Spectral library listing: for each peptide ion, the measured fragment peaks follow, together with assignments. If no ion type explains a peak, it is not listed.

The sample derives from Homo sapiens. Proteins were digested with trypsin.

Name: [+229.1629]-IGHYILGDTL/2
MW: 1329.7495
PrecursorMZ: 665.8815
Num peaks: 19
110.07 8 H immonium
132.10 3 y1
136.08 92 Y immonium
189.09 4 int DT-CO
215.14 3 y2-H2O
217.08 2 int DT
230.17 18 cleaved tag
233.15 5 y2
249.16 3 int YI-CO
277.16 3 int YI
343.26 4 b1
387.19 4 y4-H2O
400.28 11 b2
509.34 16 a3
537.34 100 b3
672.41 13 a4
700.40 31 b4
785.49 3 a5
813.48 4 b5
Match probability: 0.99

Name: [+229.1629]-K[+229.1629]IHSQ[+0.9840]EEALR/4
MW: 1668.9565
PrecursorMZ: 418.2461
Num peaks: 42
102.06 27 E immonium
110.07 100 H immonium
112.09 4 R-NH3 immonium
158.09 12 y1-NH3
173.09 2 int EA-CO
175.12 49 y1
185.13 4 int AL
189.09 11 int SQ[+0.9840]-CO
199.07 1 int SQ[+0.9840]-H2O
201.09 6 int EA
217.08 6 int SQ[+0.9840]
230.17 24 cleaved tag
231.10 2 int Q[+0.9840]E-CO
241.08 7 int Q[+0.9840]E-H2O
251.15 1 int IH
259.09 5 int Q[+0.9840]E
271.18 12 y2-NH3
279.86 2 b3³⁺
288.20 15 y2
294.22 26 b1²⁺
308.87 2 b4³⁺
312.12 2 int EEA-H2O
330.13 5 int EEA
342.21 7 y3-NH3
350.76 38 b2²⁺
359.24 30 y3
453.80 4 b4-H2O²⁺
462.81 5 b4²⁺
470.27 10 y4-H2O
488.28 30 y4
527.33 8 b5²⁺
559.43 2 a1
587.43 10 b1
591.85 2 b6²⁺
599.31 14 y5-H2O
617.33 27 y5
672.52 2 a2
700.51 4 b2
728.36 8 y6-H2O
746.37 8 y6
815.39 2 y7-H2O
833.40 5 y7
Match probability: 0.99

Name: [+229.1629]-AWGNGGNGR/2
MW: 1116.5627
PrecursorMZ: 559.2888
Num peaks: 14
112.09 10 R-NH3 immonium
158.09 15 y1-NH3
175.12 36 y1
230.17 100 cleaved tag
273.21 20 a1
301.21 39 b1
459.29 6 a2
460.22 5 y5
487.29 7 b2
544.31 5 b3
631.29 16 y7
658.35 9 b4
772.39 8 b6
817.37 17 y8
Match probability: 0.99

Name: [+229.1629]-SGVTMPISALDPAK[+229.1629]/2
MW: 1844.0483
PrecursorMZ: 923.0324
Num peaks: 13
230.17 31 cleaved tag
374.23 8 b2
376.28 26 y1
445.30 9 a3
473.29 18 b3
544.36 100 y3
574.34 37 b4
677.39 5 a5
705.38 30 b5
843.51 6 y6
915.51 6 b7
1140.68 8 y9
1301.71 8 b11
Match probability: 0.99

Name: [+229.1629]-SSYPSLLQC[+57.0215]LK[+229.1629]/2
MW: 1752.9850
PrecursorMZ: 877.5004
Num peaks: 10
230.17 100 cleaved tag
317.20 18 b1
376.27 50 y1
404.23 68 b2
489.36 18 y2
539.30 29 a3
567.30 26 b3
649.39 17 y3
890.55 18 y5
1187.70 51 y8
Match probability: 0.99

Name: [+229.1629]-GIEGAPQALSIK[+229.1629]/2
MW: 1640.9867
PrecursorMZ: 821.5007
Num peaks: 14
226.12 23 int PQ
230.17 100 cleaved tag
287.19 32 b1
297.15 20 int APQ
372.28 26 a2
376.28 65 y1
400.28 25 b2
529.32 56 b3
576.39 70 y3
586.34 77 b4
629.39 63 a5
657.38 93 b5
953.53 21 b8
985.63 91 y7
Match probability: 0.99